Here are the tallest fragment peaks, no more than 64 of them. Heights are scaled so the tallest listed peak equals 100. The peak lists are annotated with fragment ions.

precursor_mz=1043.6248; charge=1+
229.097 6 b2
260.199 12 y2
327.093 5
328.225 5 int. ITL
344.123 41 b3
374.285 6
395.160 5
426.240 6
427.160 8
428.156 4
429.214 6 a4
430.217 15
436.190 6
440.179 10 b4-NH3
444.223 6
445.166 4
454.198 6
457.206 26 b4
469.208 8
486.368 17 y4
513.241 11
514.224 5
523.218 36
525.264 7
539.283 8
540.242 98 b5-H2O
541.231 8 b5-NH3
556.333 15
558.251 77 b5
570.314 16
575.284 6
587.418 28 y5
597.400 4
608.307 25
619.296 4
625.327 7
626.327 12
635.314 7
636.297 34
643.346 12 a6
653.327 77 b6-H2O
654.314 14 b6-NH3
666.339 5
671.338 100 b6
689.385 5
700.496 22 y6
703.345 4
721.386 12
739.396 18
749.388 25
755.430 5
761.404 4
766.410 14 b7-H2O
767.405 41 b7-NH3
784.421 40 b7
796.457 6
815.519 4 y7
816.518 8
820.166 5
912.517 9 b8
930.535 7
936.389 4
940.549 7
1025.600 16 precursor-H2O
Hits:
#1 NNDITLLKL (0.99)
Modified residues: none; Formula: C46H82N12O15; Error: +14.6 ppm; Matched intensity: 64%; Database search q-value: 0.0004; Precursor neutral mass: 1042.618 Da

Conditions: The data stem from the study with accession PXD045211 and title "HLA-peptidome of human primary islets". The origin of the sample is Homo sapiens. Recorded for this sample: material: pancreatic islets; clinical group: non-diabetic donor; treatment: none (untreated); extract: HLA class I-bound peptides (W6/32 immunoprecipitation). The samples were not digested with a protease. Note that the instrument was timsTOF SCP.